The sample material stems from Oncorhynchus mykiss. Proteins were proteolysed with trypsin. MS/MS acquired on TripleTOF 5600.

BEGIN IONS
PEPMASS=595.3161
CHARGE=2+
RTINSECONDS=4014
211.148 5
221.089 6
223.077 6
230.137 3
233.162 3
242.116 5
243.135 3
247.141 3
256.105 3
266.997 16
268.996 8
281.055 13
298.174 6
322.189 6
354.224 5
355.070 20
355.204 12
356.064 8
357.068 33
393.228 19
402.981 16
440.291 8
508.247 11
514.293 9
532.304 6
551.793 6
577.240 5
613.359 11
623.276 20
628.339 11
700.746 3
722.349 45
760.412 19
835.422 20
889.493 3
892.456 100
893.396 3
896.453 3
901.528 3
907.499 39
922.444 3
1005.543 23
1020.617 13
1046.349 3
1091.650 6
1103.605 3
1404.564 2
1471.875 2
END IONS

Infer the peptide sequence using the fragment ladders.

The precursor, m/z 595.3161 with charge state 2+, has neutral mass 1188.618 Da.

y ladder, starting at 19.018 for water plus a proton, read from the C-terminus:
y2 322.189: +303.171 = tentatively F + R, order unknown
y3 393.228: +71.039 = A
y4 508.247: +115.019 = D
y5 623.276: +115.029 = D
y6 722.349: +99.073 = V
y7 835.422: +113.073 = L/I
y8 892.456: +57.034 = G
y9 1005.543: +113.087 = L/I
Delta (MH+ - last y): 184.08 = tentatively P + S, order unknown

The b-ion series, read from the N-terminus, with a start of 1.007 (one proton):
b? 298.174: +297.167 = a stretch that the mass alone does not identify
b? 355.204: +57.030 = G

What the steps support is <gap 184.08>LGLVDDA<gap 303.171>; they leave the rest open. Leu and Ile weigh the same, so both are written L.

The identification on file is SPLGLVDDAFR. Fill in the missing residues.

The gap of 184.08 is SP, calculated 184.085.
The gap of 303.171 is FR, calculated 303.170.
Its calculated mass is 1188.614 Da, and the precursor gives 1188.618.

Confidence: secure, 99%
What each peak is:
322.189,y2
393.228,y3
508.247,y4
623.276,y5
722.349,y6
835.422,y7
892.456,y8
1005.543,y9
551.793,y10++
298.174,b3
355.204,b4